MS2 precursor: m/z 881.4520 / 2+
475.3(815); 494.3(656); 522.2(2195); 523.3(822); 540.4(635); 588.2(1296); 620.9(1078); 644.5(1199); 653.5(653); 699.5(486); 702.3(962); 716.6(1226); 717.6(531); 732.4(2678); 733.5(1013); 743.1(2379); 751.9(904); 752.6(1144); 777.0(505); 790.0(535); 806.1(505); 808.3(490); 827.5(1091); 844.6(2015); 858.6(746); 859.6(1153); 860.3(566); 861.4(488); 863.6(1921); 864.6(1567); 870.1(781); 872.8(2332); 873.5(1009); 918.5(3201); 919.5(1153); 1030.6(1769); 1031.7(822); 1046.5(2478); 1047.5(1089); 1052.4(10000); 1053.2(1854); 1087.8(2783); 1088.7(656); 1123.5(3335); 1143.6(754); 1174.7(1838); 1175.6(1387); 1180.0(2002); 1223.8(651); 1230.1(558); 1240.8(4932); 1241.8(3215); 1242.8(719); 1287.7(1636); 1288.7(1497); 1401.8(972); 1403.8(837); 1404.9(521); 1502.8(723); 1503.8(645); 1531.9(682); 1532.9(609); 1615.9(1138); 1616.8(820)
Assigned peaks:
- y4, 475.3
- y6, 716.6
- y7, 844.6
- y8, 1030.6
- y9, 1143.6
- y10, 1240.8
- y10 2+, 620.9
- y11, 1403.8
- y12, 1531.9
- b4, 522.2
- b6, 732.4
- b7, 918.5
- b8, 1046.5
- b9, 1174.7
- b10, 1287.7
- b11, 1401.8
- b12, 1502.8
- b13, 1615.9
- y6-NH3, 699.5
- y7-NH3, 827.5
- y10-NH3, 1223.8
- a4, 494.3
- precursor-H2O 2+, 872.8
- b4 iso1, 523.3
- y6 iso1, 717.6
- b6 iso1, 733.5
- b7 iso1, 919.5
- y8 iso1, 1031.7
- b8 iso1, 1047.5
- b9 iso1, 1175.6
- y10 iso1, 1241.8
- b10 iso1, 1288.7
- y11 iso1, 1404.9
- b12 iso1, 1503.8
- y12 iso1, 1532.9
- b13 iso1, 1616.8
Sequence: M[Oxidation]T[Dehydrated]QYPLWQQLNTLK
Certainty: probable, 90%
Other contenders: none close
Mods: oxidation on M1 and dehydration on T2
Molecular formula: C81H124N20O22S
Calculated monoisotopic mass: 1760.8920 Da
Error: -1.4 ppm
Explained intensity: 55%
Bond coverage: 12 of 13
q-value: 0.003
Source protein: Uncharacterized protein (NWMN_0347, A0A0H3K6W6)
Location: 1-14
Precursor neutral mass: 1760.889 Da
Order not fixed by the main ion series: M1-T2

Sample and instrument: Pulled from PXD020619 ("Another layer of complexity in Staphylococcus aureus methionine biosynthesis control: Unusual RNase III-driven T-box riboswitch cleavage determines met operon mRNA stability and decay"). The sample comes from Staphylococcus aureus subsp. aureus str. Newman. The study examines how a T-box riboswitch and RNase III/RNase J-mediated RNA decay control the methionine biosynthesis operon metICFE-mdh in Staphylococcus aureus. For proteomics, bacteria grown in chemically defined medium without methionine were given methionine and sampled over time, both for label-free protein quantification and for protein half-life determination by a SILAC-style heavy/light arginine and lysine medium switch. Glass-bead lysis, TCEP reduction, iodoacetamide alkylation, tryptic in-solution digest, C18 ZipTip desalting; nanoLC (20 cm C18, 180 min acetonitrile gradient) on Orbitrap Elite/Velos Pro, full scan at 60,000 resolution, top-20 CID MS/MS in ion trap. Digest: trypsin. Fragment ions were generated by CID. Low-resolution MS/MS; allow 0.5 m/z on fragment masses.